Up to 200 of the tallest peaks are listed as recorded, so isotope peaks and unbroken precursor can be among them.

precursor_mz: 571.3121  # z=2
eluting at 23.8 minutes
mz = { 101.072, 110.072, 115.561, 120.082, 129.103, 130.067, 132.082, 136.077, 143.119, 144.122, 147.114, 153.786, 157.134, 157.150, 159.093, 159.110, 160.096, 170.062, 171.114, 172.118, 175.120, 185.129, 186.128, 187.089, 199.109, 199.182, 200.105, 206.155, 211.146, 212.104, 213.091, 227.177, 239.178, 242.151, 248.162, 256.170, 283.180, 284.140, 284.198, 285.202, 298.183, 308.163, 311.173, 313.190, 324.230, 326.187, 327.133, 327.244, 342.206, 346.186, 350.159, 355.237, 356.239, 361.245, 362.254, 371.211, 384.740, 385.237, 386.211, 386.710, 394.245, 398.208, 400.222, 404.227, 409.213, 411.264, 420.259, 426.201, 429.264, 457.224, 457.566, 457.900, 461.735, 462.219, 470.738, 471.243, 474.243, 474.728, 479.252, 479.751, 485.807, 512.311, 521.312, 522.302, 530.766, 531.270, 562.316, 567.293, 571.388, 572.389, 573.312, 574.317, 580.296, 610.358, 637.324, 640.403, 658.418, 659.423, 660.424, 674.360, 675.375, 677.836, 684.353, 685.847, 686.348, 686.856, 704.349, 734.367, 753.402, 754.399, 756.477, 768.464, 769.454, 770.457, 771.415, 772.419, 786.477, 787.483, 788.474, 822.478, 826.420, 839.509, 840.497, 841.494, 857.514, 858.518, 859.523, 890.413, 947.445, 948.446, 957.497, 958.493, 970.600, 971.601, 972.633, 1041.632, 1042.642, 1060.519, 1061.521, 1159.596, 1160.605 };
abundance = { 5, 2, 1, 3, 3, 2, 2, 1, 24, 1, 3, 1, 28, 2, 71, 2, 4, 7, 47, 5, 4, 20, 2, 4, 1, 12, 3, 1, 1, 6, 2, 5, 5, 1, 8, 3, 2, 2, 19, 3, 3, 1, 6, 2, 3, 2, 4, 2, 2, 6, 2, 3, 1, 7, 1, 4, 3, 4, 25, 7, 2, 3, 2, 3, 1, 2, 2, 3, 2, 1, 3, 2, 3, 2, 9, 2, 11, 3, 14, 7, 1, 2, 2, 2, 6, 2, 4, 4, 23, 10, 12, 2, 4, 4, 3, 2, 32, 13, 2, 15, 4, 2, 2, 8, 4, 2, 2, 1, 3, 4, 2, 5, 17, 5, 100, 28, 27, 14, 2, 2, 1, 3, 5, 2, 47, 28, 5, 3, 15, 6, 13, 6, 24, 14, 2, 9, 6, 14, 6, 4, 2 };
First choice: AIWPTVQGNR, 0.99
Mods: none
Precursor mass error: +4.9 ppm
Explained intensity: 42%
Cleavages seen: 7 of 9
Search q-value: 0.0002
Protein: Uncharacterized protein (C3Y92_04955, A0A4P6HJI4)
Protein positions: 45-54
Measured neutral mass: 1140.610 Da
Stretches of unproven order: A1-I2, G8-N9
What each peak is: imm. Q (101.072), a2 (157.134), imm. W (159.093), imm. W M+1 (160.096), int. PT-28 (171.114), int. PT-28 M+1 (172.118), y1 (175.120), b2 (185.129), int. PT (199.109), int. WP (284.140), y3 (346.186), b3 (371.211), y7(2+) (386.211), y7(2+) M+1 (386.710), y4-17 (457.224), y8-17(2+) (470.738), y8-17(2+) M+1 (471.243), y4 (474.243), y8(2+) (479.252), y8(2+) M+1 (479.751), y5 (573.312), y5 M+1 (574.317), y6 (674.360), y7-18 (753.402), y7 (771.415), y7 M+1 (772.419), y8 (957.497), y8 M+1 (958.493)
Another precursor seems to contribute: ILDPNVLGGEHYGTAR [z=3] - b2 (227.177), b3 (342.206), y4 (404.227), y5 (567.293), y6 (704.349), b8 (822.478), y8 (890.413), y9 (947.445), y10 (1060.519), y11 (1159.596)

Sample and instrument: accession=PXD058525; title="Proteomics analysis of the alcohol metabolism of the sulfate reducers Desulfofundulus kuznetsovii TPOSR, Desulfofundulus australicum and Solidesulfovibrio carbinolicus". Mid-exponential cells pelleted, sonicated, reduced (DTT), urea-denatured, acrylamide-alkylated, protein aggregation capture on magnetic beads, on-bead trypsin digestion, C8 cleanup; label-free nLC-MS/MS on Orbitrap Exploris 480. Conditions of this sample: material: cells; genotype: wild type; treatment: electron donor: ethanol; dose: 20 mM; medium: sulfate basal medium with cobalt and vitamin B12; time: mid-exponential phase. Protein cleavage by trypsin. The instrument in this experiment was Orbitrap Exploris 480; ions were fragmented by HCD.